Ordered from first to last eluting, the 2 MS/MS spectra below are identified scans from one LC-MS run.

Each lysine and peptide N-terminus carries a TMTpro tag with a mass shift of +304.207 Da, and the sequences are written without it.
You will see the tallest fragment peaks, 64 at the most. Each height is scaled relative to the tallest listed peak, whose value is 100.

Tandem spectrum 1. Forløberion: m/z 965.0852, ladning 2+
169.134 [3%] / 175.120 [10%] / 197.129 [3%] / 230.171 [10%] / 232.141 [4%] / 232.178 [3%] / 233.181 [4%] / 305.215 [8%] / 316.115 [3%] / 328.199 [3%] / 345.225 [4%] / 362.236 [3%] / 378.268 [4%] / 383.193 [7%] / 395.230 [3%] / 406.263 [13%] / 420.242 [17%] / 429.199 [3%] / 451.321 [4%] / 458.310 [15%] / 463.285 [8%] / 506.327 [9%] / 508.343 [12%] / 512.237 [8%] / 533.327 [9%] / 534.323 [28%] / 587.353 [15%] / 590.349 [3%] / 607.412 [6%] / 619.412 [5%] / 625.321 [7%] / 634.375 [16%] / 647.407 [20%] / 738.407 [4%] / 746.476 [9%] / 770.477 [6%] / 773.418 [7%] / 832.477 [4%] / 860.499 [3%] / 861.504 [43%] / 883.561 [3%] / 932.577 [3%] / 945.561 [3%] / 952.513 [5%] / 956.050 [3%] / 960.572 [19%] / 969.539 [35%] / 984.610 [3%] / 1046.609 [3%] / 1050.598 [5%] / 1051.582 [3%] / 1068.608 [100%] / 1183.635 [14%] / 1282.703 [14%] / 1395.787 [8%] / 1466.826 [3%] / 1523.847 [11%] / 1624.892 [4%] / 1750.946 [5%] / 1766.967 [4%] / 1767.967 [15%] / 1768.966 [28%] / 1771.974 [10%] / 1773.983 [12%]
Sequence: DITPTLTLYVGK, fairly high
PTMs: only the fixed ones
Intensity explained: 14%
Protein match: Haptoglobin (Hp, Q61646)
Matched peaks: 305.215 (cleaved tag) | 420.242 (b1) | 451.321 (y1) | 508.343 (y2) | 533.327 (b2) | 607.412 (y3) | 634.375 (b3) | 770.477 (y4) | 832.477 (b5) | 883.561 (y5) | 945.561 (b6) | 984.610 (y6) | 1046.609 (b7)
Probable co-eluting peptide: TGAIVDVPVGEELLGR (2+, m/z 965.06): 175.120 (y1) | 232.141 (y2) | 345.225 (y3) | 458.310 (y4) | 463.285 (b2) | 534.323 (b3) | 587.353 (y5) | 647.407 (b4) | 746.476 (b5) | 773.418 (y7) | 861.504 (b6) | 960.572 (b7) | 969.539 (y9) | 1068.608 (y10) | 1183.635 (y11) | 1282.703 (y12) | 1395.787 (y13) | 1466.826 (y14) | 1523.847 (y15)

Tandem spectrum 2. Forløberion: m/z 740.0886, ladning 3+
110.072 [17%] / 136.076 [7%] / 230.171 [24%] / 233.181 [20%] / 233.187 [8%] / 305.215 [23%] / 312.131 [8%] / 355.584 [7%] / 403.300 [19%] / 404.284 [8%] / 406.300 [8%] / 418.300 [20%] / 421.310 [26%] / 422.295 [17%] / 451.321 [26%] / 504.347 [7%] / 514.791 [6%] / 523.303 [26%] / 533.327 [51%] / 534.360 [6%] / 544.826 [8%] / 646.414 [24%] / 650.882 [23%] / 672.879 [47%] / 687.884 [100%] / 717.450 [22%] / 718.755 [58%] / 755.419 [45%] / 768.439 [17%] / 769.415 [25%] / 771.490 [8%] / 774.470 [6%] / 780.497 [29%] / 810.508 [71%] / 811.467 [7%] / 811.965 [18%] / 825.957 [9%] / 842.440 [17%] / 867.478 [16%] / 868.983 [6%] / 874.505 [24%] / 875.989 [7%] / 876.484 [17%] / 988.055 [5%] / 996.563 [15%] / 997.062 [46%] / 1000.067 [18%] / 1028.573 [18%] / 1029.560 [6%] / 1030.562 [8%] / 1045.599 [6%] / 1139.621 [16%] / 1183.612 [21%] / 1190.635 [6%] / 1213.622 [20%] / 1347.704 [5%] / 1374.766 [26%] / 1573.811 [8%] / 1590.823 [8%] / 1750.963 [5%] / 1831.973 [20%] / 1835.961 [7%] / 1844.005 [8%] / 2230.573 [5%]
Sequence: LDLAGRDLADYLM(+15.99)K, fairly high
PTMs: oxidation on M13
Intensity explained: 36%
Protein match: Actin, cytoplasmic 1 (Actb, Q3UAA9)
Matched peaks: 136.076 (immonium Y) | 305.215 (cleaved tag) | 418.300 (b1) | 451.321 (y1) | 514.791 (b7-NH3²⁺) | 523.303 (b7²⁺) | 533.327 (b2) | 534.360 (y2-CH4SO) | 646.414 (b3) | 672.879 (b10²⁺) | 717.450 (b4) | 718.755 (p-CH4SO³⁺) | 774.470 (b5) | 810.508 (y4-CH4SO) | 874.505 (y4) | 1028.573 (b7-NH3) | 1045.599 (b7)

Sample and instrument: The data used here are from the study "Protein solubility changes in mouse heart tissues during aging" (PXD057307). The specimen is from Mus musculus. Conditions of this sample: material: heart tissue; fraction: 31. Protease: trypsin. The fragmentation method was HCD, and the measurements were made on Q Exactive HF.